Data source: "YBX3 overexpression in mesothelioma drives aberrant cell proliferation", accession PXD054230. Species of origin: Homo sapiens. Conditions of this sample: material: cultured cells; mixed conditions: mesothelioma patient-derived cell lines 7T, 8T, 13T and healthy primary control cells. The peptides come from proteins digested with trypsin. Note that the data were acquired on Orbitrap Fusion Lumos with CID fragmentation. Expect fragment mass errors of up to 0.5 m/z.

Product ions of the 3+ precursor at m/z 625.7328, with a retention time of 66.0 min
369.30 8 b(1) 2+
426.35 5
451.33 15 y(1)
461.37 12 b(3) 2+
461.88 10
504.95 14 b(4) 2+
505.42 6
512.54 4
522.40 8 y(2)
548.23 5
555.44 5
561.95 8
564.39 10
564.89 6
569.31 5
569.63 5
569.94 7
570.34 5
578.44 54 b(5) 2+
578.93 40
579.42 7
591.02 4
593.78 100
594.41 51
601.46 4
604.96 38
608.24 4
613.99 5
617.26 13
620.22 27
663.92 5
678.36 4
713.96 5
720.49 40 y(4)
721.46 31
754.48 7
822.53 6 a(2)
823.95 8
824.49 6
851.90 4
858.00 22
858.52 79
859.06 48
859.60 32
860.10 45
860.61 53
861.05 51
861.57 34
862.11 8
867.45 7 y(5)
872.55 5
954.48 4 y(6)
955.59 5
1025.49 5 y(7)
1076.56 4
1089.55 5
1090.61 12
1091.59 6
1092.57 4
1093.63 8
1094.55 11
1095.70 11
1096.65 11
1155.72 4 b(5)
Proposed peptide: (+304.21)-K(+304.21)IASFPTAK(+304.21)
Estimated probability: 99%
Close rivals: none in contention
PTMs: a TMTpro tag on the N-terminus, a TMTpro tag on K1 and a TMTpro tag on K9
Error: -2.4 ppm
Matched intensity: 16%
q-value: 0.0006
Source protein: G-rich sequence factor 1 (GRSF1, Q12849)
Residues: 340-348
Taxon: Homo sapiens
Measured neutral mass: 1874.177 Da
Residues whose order the peaks leave open: P6-T7